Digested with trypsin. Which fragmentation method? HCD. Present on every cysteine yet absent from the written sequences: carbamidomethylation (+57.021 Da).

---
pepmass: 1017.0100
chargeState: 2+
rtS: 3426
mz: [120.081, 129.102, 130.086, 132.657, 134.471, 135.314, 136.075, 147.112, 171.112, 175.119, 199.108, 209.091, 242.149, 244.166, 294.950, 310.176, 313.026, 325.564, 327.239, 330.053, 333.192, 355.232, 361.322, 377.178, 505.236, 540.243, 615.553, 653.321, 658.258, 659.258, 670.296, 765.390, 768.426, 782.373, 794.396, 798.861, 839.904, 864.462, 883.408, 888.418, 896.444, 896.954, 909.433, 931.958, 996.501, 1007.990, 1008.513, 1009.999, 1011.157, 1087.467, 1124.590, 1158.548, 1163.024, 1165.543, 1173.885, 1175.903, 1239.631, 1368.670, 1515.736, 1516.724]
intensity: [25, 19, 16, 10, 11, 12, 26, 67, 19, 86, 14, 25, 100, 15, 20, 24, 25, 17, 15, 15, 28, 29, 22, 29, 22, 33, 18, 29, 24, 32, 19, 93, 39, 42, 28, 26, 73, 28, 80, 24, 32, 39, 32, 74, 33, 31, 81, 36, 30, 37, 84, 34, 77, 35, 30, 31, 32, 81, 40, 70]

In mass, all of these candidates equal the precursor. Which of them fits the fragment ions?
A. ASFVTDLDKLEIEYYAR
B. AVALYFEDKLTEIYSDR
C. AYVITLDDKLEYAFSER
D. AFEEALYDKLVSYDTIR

Option B. Count the b and y ions that match: 2 for A, 19 for B, 1 for C and 2 for D.

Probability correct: 99%
Interpreted peaks: 120.081 -> immonium F, 136.075 -> immonium Y, 171.112 -> b2, 175.119 -> y1, 242.149 -> b3, 327.239 -> a4, 355.232 -> b4, 377.178 -> y3, 540.243 -> y4, 653.321 -> y5, 782.373 -> y6, 794.396 -> b7, 839.904 -> y13++, 883.408 -> y7, 896.444 -> y14++, 896.954 -> y14++ isotope, 909.433 -> b8, 931.958 -> y15++, 996.501 -> y8, 1007.990 -> precursor-H2O++, 1008.513 -> precursor-NH3++, 1124.590 -> y9, 1239.631 -> y10, 1368.670 -> y11, 1515.736 -> y12